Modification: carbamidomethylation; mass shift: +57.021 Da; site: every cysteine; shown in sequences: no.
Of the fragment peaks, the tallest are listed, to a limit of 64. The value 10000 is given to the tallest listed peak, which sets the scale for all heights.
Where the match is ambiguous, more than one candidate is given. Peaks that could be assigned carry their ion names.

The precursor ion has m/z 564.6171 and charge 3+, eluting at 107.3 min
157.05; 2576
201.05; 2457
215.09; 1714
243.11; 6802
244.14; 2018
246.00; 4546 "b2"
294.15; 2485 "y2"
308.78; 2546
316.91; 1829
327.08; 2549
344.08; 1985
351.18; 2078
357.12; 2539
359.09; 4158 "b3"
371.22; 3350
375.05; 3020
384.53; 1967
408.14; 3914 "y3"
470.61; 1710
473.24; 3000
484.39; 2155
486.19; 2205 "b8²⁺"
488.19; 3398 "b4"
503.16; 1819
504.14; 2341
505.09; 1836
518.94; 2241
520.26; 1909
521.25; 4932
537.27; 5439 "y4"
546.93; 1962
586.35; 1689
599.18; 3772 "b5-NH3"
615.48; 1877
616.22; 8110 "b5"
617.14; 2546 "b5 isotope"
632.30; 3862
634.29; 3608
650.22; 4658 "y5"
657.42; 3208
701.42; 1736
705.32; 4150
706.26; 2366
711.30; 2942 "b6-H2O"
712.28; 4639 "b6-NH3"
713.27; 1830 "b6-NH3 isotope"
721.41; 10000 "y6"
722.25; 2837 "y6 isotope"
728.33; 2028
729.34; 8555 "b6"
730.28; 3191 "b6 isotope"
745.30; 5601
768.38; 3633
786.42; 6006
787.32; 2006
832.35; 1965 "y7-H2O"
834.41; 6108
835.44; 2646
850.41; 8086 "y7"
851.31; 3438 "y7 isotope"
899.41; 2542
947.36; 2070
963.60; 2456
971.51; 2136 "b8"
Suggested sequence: MNIEQILEAIENM(ox)K (confidence 0.99)
Modifications: oxidation on M13
Matched intensity: 44%
Protein's organism: Filifactor alocis
Measured neutral mass: 1690.829 Da

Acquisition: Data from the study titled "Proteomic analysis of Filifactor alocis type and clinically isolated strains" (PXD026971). The sample was prepared from Filifactor alocis. Sample details: material: cells; medium: fastidious anaerobe agar; time: 3 days; extract: tryptic digest (PreOmics iST). Proteolysis: trypsin. Measured on Orbitrap Fusion (HCD). MS2 resolution: low (0.5 m/z tolerance).